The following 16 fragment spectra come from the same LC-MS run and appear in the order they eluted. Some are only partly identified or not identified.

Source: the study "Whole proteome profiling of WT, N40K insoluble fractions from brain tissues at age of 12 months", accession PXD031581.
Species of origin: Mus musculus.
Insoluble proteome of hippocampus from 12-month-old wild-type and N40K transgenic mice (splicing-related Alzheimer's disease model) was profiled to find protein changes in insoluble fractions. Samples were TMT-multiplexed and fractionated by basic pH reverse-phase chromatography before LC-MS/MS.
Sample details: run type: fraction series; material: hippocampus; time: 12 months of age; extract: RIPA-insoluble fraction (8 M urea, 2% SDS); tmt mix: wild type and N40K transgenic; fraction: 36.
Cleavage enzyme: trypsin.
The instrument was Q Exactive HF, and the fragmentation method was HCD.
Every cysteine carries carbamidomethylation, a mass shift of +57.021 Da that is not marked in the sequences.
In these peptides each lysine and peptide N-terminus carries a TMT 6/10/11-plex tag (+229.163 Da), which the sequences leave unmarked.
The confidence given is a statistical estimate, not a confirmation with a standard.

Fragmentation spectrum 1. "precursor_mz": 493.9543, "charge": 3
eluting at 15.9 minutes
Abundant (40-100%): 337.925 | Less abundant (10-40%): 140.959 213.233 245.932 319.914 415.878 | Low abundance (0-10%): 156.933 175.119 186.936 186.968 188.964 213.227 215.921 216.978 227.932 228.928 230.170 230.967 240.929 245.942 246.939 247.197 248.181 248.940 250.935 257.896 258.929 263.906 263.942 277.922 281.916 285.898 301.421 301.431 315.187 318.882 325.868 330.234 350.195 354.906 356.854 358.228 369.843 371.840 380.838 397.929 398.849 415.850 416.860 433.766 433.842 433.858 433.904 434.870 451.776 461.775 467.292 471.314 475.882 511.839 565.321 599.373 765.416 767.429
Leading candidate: no confident match

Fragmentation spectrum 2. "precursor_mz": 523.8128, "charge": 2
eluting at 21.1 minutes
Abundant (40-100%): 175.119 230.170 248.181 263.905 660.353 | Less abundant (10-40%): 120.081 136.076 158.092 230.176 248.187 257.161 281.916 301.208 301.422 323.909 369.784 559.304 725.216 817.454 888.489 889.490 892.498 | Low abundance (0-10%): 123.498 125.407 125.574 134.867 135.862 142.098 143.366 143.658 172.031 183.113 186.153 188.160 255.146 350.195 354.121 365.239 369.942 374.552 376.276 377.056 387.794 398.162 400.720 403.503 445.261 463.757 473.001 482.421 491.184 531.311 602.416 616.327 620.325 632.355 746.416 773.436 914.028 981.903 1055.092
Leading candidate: ASGNTLVR
Confidence: moderate, 80%
Explained peaks: 175.119: y1+; 746.416: y7+; 301.208: b1+; 445.261: b3+; 559.304: b4+; 660.353: b5+; 773.436: b6+; 158.092: y1-NH3+; 257.161: y2-NH3+; 531.311: a4+; 632.355: a5+; 230.170: tag ion

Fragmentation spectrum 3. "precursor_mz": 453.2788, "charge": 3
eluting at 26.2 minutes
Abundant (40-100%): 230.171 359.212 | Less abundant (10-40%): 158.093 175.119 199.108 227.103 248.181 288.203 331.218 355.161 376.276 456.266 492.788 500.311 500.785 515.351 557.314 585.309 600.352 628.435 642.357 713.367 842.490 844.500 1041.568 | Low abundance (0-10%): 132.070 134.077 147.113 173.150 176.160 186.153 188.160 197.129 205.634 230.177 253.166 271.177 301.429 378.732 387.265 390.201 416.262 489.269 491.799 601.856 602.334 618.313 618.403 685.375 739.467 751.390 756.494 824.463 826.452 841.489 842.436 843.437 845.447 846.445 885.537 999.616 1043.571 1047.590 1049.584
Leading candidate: EPEQLRK
Confidence: high, 85%
Elemental formula: C54[13C]8H106N14[15N]2O17; Monoisotopic mass: 1356.8131 Da; Explained intensity: 56%
Explained peaks: 376.276: y1+; 387.265: y4++; 999.616: y6+; 500.311: y6++; 359.212: b1+; 456.266: b2+; 585.309: b3+; 713.367: b4+; 826.452: b5+; 515.351: y2-NH3+; 628.435: y3-NH3+; 756.494: y4-NH3+; 885.537: y5-NH3+; 491.799: y6-NH3++; 331.218: a1+; 557.314: a3+; 685.375: a4+; 355.161: int. PEQ; 230.171: tag ion

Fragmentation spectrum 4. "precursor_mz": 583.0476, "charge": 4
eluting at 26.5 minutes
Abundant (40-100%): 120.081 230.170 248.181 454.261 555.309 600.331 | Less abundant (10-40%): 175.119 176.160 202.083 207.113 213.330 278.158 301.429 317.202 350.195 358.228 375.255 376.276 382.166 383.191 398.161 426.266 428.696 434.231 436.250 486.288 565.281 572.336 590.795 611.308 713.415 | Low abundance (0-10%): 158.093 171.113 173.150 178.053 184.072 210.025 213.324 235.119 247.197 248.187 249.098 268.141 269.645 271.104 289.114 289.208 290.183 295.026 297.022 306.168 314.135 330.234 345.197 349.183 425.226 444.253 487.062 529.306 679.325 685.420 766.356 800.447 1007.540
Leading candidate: no reliable match

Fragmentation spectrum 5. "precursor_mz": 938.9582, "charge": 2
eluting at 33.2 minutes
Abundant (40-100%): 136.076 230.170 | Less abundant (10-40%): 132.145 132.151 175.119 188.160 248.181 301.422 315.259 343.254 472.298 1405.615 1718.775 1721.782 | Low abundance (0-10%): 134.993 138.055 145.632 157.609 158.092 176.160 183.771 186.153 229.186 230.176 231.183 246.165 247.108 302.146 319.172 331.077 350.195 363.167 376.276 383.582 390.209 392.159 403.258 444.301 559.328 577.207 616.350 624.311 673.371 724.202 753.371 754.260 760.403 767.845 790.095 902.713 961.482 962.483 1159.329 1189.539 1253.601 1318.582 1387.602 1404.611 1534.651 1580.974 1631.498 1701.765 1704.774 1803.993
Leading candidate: no confident match

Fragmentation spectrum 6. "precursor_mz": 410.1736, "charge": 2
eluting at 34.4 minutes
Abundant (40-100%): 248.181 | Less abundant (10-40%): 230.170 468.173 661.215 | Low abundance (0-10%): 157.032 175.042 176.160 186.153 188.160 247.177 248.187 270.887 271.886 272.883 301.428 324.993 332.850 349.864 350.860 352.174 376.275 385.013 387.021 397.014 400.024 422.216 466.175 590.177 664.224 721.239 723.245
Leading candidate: unidentified

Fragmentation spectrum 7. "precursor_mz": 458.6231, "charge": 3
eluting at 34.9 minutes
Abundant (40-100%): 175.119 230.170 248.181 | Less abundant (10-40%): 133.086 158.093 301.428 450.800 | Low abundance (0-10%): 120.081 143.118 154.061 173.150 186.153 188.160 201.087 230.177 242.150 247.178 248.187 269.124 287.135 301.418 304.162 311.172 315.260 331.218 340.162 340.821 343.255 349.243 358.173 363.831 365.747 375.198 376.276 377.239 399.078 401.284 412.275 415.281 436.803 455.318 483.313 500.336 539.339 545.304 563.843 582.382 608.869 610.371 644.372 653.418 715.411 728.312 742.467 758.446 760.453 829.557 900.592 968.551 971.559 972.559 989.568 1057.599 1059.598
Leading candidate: LEKLGAER
Confidence: moderate, 70%
Explained peaks: 175.119: y1+; 304.162: y2+; 375.198: y3+; 545.304: y5+; 343.255: b1+; 829.557: b3+; 415.281: b3++; 500.336: b5++; 158.093: y1-NH3+; 287.135: y2-NH3+; 358.173: y3-NH3+; 315.260: a1+; 230.170: tag ion

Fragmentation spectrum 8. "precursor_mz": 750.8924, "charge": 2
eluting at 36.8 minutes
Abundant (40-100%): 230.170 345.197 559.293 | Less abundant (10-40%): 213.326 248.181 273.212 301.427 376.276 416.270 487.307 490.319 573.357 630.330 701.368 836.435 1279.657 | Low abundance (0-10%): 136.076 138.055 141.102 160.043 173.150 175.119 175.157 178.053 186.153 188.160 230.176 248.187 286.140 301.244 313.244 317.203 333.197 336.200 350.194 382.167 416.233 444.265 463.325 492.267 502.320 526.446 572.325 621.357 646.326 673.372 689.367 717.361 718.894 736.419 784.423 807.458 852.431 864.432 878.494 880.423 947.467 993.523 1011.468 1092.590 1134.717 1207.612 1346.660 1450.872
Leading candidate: DVDSAYMNK
Confidence: high, 95%
Elemental formula: C59[13C]8H107N13[15N]2O21S; Monoisotopic mass: 1499.7696 Da; Explained intensity: 50%
Explained peaks: 376.276: y1+; 490.319: y2+; 621.357: y3+; 784.423: y4+; 345.197: b1+; 444.265: b2+; 559.293: b3+; 646.326: b4+; 717.361: b5+; 880.423: b6+; 1011.468: b7+; 317.203: a1+; 416.270: a2+; 689.367: a5+; 852.431: a6+; 136.076: Imm-Y; 230.170: tag ion

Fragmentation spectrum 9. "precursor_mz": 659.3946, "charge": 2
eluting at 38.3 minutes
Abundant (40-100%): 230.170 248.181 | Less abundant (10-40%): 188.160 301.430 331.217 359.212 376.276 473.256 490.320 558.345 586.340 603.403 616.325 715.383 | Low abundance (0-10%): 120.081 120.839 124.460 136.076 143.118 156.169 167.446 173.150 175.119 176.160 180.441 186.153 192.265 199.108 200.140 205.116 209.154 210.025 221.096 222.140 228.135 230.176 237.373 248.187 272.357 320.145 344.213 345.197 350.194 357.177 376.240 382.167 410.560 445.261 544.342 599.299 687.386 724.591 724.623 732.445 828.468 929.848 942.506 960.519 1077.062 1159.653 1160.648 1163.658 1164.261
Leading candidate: ENLEINK
Confidence: low, 40%
Not ruled out: ENIELNK [low, 40%]
Explained peaks, taking the likeliest candidate: 376.276: y1+; 490.320: y2+; 603.403: y3+; 732.445: y4+; 359.212: b1+; 473.256: b2+; 586.340: b3+; 715.383: b4+; 828.468: b5+; 942.506: b6+; 331.217: a1+; 445.261: a2+; 558.345: a3+; 687.386: a4+; 357.177: int. NLE; 230.170: tag ion

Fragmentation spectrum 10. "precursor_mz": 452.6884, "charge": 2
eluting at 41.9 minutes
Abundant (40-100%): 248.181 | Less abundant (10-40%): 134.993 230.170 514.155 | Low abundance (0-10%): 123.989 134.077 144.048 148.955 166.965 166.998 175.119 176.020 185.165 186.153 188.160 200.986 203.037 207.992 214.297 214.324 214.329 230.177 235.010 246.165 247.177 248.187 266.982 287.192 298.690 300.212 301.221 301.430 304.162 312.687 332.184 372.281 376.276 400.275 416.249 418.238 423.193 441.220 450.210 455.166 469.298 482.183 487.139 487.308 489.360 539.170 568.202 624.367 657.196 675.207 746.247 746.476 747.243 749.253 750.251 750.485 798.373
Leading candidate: no peptide assigned

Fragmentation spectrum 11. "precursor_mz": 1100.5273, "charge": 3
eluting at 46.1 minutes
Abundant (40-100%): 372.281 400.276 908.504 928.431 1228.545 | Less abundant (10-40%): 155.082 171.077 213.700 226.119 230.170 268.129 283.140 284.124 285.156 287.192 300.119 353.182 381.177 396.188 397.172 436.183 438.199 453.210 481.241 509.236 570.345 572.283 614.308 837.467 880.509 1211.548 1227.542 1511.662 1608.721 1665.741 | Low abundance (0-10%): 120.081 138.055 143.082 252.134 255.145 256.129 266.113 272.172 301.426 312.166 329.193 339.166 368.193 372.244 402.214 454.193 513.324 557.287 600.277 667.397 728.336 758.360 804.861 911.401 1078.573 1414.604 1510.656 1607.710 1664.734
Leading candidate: no peptide assigned

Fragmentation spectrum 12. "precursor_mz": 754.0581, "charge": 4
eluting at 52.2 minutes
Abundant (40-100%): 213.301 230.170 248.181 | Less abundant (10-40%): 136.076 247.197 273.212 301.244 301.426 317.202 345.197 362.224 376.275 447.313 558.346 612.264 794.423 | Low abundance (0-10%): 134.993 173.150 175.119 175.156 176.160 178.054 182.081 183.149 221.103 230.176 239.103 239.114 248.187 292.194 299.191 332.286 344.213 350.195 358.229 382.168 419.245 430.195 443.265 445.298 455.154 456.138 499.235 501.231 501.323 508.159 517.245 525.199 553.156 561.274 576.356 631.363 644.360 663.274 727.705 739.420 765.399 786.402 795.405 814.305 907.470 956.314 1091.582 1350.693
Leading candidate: unassigned

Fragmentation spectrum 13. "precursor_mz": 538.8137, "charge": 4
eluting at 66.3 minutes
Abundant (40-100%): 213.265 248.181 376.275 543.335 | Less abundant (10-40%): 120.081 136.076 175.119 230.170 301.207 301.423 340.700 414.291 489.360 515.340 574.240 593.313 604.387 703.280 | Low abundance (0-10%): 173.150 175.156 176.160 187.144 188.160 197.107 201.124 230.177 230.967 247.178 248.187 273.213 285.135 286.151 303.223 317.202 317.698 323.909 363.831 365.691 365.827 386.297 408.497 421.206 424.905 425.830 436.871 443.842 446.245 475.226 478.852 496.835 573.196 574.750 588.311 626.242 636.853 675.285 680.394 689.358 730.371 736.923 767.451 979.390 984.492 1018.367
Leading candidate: no peptide assigned

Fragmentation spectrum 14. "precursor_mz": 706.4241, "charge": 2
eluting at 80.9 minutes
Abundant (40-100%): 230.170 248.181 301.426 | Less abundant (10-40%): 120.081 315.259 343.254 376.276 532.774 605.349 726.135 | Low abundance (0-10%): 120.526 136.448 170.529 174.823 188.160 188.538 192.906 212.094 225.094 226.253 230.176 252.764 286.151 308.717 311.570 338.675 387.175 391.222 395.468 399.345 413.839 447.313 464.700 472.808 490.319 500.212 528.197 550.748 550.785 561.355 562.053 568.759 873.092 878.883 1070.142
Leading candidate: LFDFVNAK
Confidence: moderate, 75%
Explained peaks: 376.276: y1+; 447.313: y2+; 561.355: y3+; 343.254: b1+; 490.319: b2+; 605.349: b3+; 315.259: a1+; 120.081: Imm-F; 230.170: tag ion

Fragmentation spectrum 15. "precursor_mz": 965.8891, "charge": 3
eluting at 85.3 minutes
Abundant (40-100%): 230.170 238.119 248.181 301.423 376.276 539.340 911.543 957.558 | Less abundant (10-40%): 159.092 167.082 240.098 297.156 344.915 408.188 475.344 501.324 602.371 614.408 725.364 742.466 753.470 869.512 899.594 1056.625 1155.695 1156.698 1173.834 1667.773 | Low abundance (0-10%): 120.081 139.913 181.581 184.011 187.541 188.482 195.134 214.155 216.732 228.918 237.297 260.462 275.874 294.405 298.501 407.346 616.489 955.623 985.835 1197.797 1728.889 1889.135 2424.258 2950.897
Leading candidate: ISALQSAGVVVSM[Oxidation]SPAQLGTTIYK
Confidence: high, 90%
Elemental formula: C123[13C]8H221N29[15N]2O39S; Monoisotopic mass: 2894.6193 Da; Explained intensity: 46%
Explained peaks: 376.276: y1+; 539.340: y2+; 753.470: y4+; 911.543: y6+; 501.324: b3+; 614.408: b4+; 742.466: b5+; 957.558: b8+; 1056.625: b9+; 1155.695: b10+; 297.156: int. PAQ; 230.170: tag ion; 1156.698: b10+ iso1

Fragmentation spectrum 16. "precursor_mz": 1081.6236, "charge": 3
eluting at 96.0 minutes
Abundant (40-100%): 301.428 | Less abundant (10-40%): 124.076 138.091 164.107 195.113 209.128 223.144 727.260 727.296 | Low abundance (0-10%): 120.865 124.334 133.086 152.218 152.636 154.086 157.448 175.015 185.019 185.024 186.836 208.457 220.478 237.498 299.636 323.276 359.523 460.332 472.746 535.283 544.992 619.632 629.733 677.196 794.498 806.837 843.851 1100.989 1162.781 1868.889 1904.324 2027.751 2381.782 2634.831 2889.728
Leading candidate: not identified